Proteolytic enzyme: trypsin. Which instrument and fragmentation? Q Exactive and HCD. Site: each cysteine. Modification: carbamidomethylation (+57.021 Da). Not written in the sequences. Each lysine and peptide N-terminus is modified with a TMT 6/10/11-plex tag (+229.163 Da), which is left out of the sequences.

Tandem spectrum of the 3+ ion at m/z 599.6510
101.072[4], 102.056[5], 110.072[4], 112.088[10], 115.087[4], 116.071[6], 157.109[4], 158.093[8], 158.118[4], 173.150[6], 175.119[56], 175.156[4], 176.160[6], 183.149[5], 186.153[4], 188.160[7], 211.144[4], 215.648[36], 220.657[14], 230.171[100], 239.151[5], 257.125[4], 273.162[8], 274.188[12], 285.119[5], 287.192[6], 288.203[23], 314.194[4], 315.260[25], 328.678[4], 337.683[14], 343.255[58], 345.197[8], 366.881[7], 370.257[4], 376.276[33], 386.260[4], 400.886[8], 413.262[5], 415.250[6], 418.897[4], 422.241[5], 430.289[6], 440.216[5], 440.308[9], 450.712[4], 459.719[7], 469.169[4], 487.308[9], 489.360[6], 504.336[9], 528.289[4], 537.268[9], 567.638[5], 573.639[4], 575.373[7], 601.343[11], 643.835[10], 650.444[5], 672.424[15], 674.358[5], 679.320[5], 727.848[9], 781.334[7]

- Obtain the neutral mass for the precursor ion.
  Computed: 1795.931 Da. Method: (m/z − 1.00728) × 3.

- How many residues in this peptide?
  Residue count: 13.

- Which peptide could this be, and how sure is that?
  LPPLNDEDEDVRR
Probability: 0.99

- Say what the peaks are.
  102.06 → E immonium
112.09 → R-NH3 immonium
157.11 → y1-H2O
158.09 → y1-NH3
175.12 → y1
215.65 → y3(2+)
230.17 → tag ion
273.16 → y4(2+)
314.19 → y2-NH3
315.26 → a1
328.68 → y5-H2O(2+)
337.68 → y5(2+)
343.26 → b1
413.26 → y3-NH3
422.24 → internal PPLN
430.29 → y3
440.22 → internal PLND
440.31 → b2
450.71 → y7-H2O(2+)
459.72 → y7(2+)
528.29 → y4-NH3
537.27 → internal PPLND
650.44 → b4
674.36 → y5
679.32 → y11(2+)
727.85 → y12(2+)

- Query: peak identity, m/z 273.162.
  The identity of the m/z 273.162 peak is y4(2+): the last 4 residues (DVRR), charge 2+.

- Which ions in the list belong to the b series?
  b1, b2 and b4.

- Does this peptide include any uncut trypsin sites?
  Count: 1. Location: after R12.

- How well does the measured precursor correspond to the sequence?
  The calculated m/z equals 599.6495; accordingly, the error equals +2.5 ppm.